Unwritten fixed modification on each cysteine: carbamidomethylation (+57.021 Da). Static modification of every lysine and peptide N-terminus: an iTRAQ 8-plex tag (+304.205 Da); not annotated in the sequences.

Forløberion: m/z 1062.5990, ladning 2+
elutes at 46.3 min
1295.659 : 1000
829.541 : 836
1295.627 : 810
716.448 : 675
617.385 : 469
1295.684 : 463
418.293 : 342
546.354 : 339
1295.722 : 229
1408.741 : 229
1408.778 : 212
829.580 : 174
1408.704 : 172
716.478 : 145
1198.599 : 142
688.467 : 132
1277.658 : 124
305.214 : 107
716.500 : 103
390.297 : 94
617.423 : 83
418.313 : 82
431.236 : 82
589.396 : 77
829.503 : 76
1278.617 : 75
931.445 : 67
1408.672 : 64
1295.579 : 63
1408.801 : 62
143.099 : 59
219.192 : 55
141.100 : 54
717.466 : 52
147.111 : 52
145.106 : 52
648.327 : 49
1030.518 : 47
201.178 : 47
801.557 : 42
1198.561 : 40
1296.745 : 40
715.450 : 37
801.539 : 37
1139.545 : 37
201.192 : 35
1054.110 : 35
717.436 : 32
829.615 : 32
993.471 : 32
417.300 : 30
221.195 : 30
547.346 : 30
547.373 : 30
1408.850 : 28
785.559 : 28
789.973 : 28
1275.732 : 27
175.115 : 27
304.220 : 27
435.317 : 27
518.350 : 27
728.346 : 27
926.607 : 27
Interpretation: LQAVLPPAVWNAEQQR
Conf.: 0.99
PTMs: only the fixed ones | Formula: C89[13C]7H154N27[15N]O26 | Calculated monoisotopic mass: 2123.1794 Da | Precursor mass error: +1.9 ppm | Share of listed intensity explained: 57% | Bond coverage: 9 of 15 | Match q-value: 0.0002 | Source protein: SH3-containing GRB2-like protein 3-interacting protein 1 (SGIP1, A0ABI7Z037)
Fragment assignments: 431.236 y3, 931.445 y7, 1030.518 y8, 1198.599 y10, 1295.659 y11, 648.327 y11++, 1408.741 y12, 418.293 b1, 546.354 b2, 617.385 b3, 716.448 b4, 829.541 b5, 926.607 b6, 728.346 y6-NH3, 1277.658 y11-H2O, 1278.617 y11-NH3, 390.297 a1, 518.350 a2, 589.396 a3, 688.467 a4, 305.214 whole tag

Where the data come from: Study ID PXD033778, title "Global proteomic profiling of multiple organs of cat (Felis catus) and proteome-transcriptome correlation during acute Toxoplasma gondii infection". In terms of species, the sample is from Felis catus. The sample: time: 7 days post-infection. The protease here was trypsin. The instrument used was TripleTOF 5600.